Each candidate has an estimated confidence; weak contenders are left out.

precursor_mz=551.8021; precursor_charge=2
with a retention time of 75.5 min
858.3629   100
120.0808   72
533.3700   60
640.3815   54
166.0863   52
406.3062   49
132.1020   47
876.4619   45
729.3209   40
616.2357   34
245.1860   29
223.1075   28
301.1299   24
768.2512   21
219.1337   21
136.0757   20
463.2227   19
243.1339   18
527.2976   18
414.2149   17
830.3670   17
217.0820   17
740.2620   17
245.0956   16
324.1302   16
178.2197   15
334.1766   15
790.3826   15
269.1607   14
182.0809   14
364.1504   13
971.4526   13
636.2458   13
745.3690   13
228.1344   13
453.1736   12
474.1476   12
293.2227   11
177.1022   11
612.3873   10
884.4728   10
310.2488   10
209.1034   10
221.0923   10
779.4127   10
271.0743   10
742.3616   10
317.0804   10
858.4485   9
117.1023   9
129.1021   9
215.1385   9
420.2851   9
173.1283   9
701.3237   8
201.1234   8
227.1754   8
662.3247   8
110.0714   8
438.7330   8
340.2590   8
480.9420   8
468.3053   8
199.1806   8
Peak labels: immonium H 110.0714, y1 132.1020, immonium Y 136.0757, y2-H2O 201.1234, y2 219.1337, b2 301.1299, b3 414.2149, y4 463.2227, b4 527.2976, a5 612.3873, b5 640.3815, b7 884.4728
Plausible peptides:
1. YHILLPM(+15.99)SL - 0.99
Chemical formula: C52H83N11O13S
Error: +0.4 ppm
Matched intensity: 20%
Bond coverage: 6 of 8
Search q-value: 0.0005
From protein: Membrane-associated phosphatidylinositol transfer protein 1 (PITPNM1, O00562)
Taxon: Homo sapiens

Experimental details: Species: Homo sapiens. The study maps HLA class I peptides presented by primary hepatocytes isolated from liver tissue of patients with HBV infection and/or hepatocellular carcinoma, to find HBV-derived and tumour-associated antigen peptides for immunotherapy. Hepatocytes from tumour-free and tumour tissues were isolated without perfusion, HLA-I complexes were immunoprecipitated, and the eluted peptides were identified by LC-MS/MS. Recorded for this sample: extract: HLA-I bound peptides (immunoprecipitation). The peptides were analyzed without enzymatic digestion. The instrument in this experiment was Orbitrap Fusion Lumos; ions were fragmented by HCD.